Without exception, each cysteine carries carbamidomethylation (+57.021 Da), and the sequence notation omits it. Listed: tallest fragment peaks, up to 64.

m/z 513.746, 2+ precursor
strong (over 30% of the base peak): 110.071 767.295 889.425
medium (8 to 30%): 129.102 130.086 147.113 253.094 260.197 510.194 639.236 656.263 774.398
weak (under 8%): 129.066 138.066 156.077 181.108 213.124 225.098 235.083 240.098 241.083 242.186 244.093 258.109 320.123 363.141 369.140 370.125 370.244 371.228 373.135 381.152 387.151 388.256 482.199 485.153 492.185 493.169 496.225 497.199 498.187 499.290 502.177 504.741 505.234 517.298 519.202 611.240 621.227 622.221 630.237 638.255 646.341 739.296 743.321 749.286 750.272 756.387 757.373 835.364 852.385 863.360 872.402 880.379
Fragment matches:
147.113 → y1+ +K
260.197 → y2+ +L
517.298 → y4+ +QE
646.341 → y5+ +E
244.093 → b2+ +EN
381.152 → b3+ +H
510.194 → b4+ +E
638.255 → b5+ +Q
767.295 → b6+ +E
880.379 → b7+ +L
129.102 → y1-H2O+
130.086 → y1-NH3+
242.186 → y2-H2O+
371.228 → y3-H2O+
499.290 → y4-H2O+
363.141 → b3-H2O+
492.185 → b4-H2O+
493.169 → b4-NH3+
621.227 → b5-NH3+
749.286 → b6-H2O+
750.272 → b6-NH3+
863.360 → b7-NH3+
482.199 → a4+
739.296 → a6+
852.385 → a7+
504.741 → precursor-H2O++
505.234 → precursor-NH3++
240.098 → int. EQ-H2O
258.109 → int. EQ
369.140 → int. EQE-H2O
387.151 → int. EQE
110.071 → Imm-H
Sequence: ENHEQELK (firm)
Matched intensity: 63%
Bond coverage: 6 of 7
Measured neutral mass: 1025.477 Da
Residues whose order the peaks leave open: E1-N2

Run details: The protease used was trypsin. Tandem mass spectra were obtained on Orbitrap Exploris 480 by means of HCD fragmentation.